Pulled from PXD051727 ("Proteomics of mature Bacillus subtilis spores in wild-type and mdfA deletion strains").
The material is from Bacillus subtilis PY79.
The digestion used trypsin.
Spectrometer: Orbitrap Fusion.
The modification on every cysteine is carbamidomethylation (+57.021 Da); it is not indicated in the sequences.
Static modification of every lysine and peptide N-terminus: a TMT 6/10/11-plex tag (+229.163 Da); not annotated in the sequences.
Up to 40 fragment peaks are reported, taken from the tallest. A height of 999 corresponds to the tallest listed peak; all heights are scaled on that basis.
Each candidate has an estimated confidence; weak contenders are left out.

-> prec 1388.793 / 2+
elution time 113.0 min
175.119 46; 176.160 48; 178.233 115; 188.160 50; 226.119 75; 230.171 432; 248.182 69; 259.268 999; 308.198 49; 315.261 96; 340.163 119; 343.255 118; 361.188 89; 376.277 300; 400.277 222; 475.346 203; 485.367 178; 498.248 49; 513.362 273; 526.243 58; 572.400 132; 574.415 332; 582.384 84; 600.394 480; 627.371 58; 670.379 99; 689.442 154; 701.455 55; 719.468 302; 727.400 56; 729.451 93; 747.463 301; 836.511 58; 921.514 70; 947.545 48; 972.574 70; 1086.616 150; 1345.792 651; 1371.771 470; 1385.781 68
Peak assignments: 376.277 -> y1, 475.346 -> y2, 574.415 -> y3, 343.255 -> b1, 400.277 -> b2, 513.362 -> b3, 600.394 -> b4, 747.463 -> b5, 972.574 -> b7, 1086.616 -> b8, 1385.781 -> b10, 582.384 -> b4-H2O, 729.451 -> b5-H2O, 315.261 -> a1, 485.367 -> a3, 572.400 -> a4, 719.468 -> a5, 226.119 -> int PQ, 340.163 -> int PQN, 361.188 -> int FNV, 526.243 -> int PQNW, 230.171 -> tag ion
Proposed peptides: {"LGLSFPQNWLLLSDQFNVVK": "secure"}
Calculated monoisotopic mass: 2775.5729 Da
Bonds covered: 11 of 19
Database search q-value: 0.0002
Order taken from the database: P6-Q7, W9-L10, L11-N17